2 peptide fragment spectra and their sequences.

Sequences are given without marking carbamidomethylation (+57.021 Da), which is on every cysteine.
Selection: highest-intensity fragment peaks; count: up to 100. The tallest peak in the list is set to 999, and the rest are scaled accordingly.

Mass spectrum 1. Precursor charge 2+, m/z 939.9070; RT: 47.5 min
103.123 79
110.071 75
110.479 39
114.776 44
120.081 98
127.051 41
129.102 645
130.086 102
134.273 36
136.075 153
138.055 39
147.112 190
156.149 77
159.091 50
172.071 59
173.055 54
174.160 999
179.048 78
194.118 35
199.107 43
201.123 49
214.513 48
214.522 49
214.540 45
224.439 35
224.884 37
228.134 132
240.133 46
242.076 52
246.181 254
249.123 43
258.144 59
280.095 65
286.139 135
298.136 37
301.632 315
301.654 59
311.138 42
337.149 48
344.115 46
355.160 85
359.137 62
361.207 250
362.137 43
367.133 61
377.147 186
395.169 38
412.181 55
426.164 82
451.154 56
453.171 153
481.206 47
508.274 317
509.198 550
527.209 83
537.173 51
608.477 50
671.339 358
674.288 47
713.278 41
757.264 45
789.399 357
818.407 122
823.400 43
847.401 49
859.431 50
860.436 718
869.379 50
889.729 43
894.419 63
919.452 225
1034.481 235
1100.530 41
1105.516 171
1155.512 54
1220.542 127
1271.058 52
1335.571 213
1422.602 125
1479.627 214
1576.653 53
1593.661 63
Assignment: GDLNGSDDADTFYFDVK
Estimated probability: 0.99
Bond coverage: 15 of 16 | Measured neutral mass: 1877.799 Da
Peak annotations: {"y1": 147.11, "y2": 246.18, "y3": 361.21, "y4": 508.27, "y5": 671.34, "y6": 818.41, "y7": 919.45, "y8": 1034.48, "y9": 1105.52, "y10": 1220.54, "y11": 1335.57, "y12": 1422.60, "y13": 1479.63, "y14": 1593.66, "b2": 173.06, "b3": 286.14, "y1-H2O": 129.10, "y1-NH3": 130.09, "y14-NH3": 1576.65, "b6-NH3": 527.21, "b8-NH3": 757.26, "a3": 258.14, "int YFD": 426.16, "immonium F": 120.08, "immonium Y": 136.08}

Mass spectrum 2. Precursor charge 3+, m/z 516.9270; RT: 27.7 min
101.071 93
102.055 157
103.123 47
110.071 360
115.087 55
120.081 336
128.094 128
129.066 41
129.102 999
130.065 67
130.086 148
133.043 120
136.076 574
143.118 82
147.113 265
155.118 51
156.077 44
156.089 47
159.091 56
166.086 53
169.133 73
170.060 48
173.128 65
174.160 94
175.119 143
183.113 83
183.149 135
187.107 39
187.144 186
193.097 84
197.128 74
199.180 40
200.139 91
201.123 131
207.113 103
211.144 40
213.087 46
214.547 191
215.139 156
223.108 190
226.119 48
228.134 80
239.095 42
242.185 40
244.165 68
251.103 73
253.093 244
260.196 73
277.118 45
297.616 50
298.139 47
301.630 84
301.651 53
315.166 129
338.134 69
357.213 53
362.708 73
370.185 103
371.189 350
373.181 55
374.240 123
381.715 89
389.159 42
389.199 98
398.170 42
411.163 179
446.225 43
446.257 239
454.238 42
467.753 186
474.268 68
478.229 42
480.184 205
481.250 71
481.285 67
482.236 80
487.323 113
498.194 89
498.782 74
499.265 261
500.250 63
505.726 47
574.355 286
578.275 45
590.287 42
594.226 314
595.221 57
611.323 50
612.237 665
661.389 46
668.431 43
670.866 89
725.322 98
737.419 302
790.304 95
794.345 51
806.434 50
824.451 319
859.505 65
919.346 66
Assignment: HDSASNISYSLNIK
Estimated probability: 0.99
Bond coverage: 11 of 13 | Measured neutral mass: 1547.759 Da
Peak annotations: {"y1": 147.11, "y2": 260.20, "y3": 374.24, "y4": 487.32, "y4 2+": 244.17, "y5": 574.36, "y6": 737.42, "y7": 824.45, "b2": 253.09, "b4": 411.16, "b5": 498.19, "b6": 612.24, "b7": 725.32, "y1-H2O": 129.10, "y1-NH3": 130.09, "y2-H2O": 242.19, "y3-NH3": 357.21, "y7-H2O": 806.43, "b5-H2O": 480.18, "b6-H2O": 594.23, "b6-H2O 2+": 297.62, "b8-H2O": 794.35, "b8-NH3 2+": 398.17, "int SNI": 315.17, "int SYS": 338.13, "int NISY": 478.23, "immonium H": 110.07, "immonium Y": 136.08}

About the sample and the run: Peptides were produced with trypsin as the protease. Spectra were recorded on Q Exactive HF-X using HCD fragmentation.